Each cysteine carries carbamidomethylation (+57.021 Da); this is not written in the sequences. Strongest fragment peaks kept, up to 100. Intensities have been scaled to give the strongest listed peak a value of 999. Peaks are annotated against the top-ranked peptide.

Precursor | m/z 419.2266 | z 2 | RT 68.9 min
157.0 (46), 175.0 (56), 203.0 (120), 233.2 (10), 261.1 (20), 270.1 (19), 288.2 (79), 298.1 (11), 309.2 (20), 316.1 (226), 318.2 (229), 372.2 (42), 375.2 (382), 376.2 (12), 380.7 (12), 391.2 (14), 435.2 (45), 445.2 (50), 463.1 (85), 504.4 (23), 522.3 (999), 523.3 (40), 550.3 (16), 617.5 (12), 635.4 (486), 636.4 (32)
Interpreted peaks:
ion	m/z
y1-H2O	157.0
b2	203.0
b3-H2O	298.1
y5-H2O 2+	309.2
b3	316.1
y5 2+	318.2
y3	375.2
y3 M+1	376.2
a4	435.2
b4-H2O	445.2
b4	463.1
y4-H2O	504.4
y4	522.3
y4 M+1	523.3
y5	635.4
y5 M+1	636.4
Suggested sequence: SDIFSLR
Estimated confidence: confident, 99%
Competing matches: none close
Modified residues: none
Chemical formula: C37H60N10O12
Precursor error: -0.7 ppm
Cleavages seen: 3 of 6
Protein match: Probable cytosol aminopeptidase (pepA, Q600J3)
Observed mass: 836.439 Da
Residues the ladder does not order: S1-D2, S5-R7

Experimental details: Species listed for the study: Mesomycoplasma hyopneumoniae 232 and Mycoplasma feriruminatoris. Whole-proteome label-free shotgun comparison of a slow-growing mycoplasma (M. hyopneumoniae) and a fast-growing one (M. feriruminatoris) to study proteome features linked to growth rate. Cells of each species were grown in their own medium, lysed with urea or SDS buffer, with two biological replicates per condition and species. Conditions of this sample: strain: 232; material: cells; medium: Hayflick medium without glucose with 0.5% sodium pyruvate; time: 48 h growth. Digestion: trypsin. Fragmentation: CID; instrument: LTQ Orbitrap Velos. Low-resolution MS/MS; allow 0.5 m/z on fragment masses.